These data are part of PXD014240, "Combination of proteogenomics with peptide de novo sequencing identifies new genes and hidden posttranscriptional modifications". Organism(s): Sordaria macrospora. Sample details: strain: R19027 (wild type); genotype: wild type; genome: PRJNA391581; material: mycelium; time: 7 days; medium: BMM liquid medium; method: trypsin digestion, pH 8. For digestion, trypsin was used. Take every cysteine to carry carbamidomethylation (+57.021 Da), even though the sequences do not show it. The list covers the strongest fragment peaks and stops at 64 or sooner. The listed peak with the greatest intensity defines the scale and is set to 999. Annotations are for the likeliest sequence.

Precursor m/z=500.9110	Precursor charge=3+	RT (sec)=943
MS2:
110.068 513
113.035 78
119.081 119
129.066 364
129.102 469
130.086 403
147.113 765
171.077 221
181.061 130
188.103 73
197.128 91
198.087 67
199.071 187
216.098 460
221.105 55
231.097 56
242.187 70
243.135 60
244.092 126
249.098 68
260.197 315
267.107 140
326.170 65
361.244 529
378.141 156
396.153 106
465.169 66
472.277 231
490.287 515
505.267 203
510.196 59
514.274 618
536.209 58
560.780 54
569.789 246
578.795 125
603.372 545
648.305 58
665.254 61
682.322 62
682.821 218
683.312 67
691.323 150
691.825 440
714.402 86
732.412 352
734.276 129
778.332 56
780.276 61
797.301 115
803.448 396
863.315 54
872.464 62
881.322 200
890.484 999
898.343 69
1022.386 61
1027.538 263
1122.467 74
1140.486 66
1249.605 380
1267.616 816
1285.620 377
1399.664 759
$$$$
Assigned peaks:
m/z 147.113: y1 +K
m/z 260.197: y2 +L
m/z 361.244: y3 +T
m/z 490.287: y4 +E
m/z 603.372: y5 +I
m/z 732.412: y6 +E
m/z 803.448: y7 +A
m/z 890.484: y8 +S
m/z 1027.538: y9 +H
m/z 514.274: y9(2+)
m/z 578.795: y10(2+) +E
m/z 1285.620: y11 +E
m/z 1399.664: y12 +N
m/z 216.098: b2 +TN
m/z 898.343: b8
m/z 1140.486: b10 +IE
m/z 129.102: y1-H2O
m/z 130.086: y1-NH3
m/z 242.187: y2-H2O
m/z 472.277: y4-H2O
m/z 714.402: y6-H2O
m/z 872.464: y8-H2O
m/z 505.267: y9-H2O(2+)
m/z 569.789: y10-H2O(2+)
m/z 1267.616: y11-H2O
m/z 691.323: y12-H2O(2+)
m/z 691.825: y12-NH3(2+)
m/z 198.087: b2-H2O
m/z 199.071: b2-NH3
m/z 881.322: b8-NH3
m/z 1122.467: b10-H2O
m/z 188.103: a2
m/z 231.097: int. ET
m/z 243.135: int. EI
m/z 244.092: int. NE
m/z 249.098: int. EH-H2O
m/z 267.107: int. EH
m/z 378.141: int. EEH-H2O
m/z 396.153: int. EEH
m/z 510.196: int. NEEH
Peptide: TNEEHSAEIETLK (prob. 0.99)
Modifications: none; Formula: C62H101N17O26; Calculated monoisotopic mass: 1499.7104 Da; Explained intensity: 79%; From protein: Uncharacterized protein (SMACR_03465, A0A8S8ZXP4); Taxon: Sordaria macrospora; Measured neutral mass: 1499.711 Da; Residues the ladder does not order: none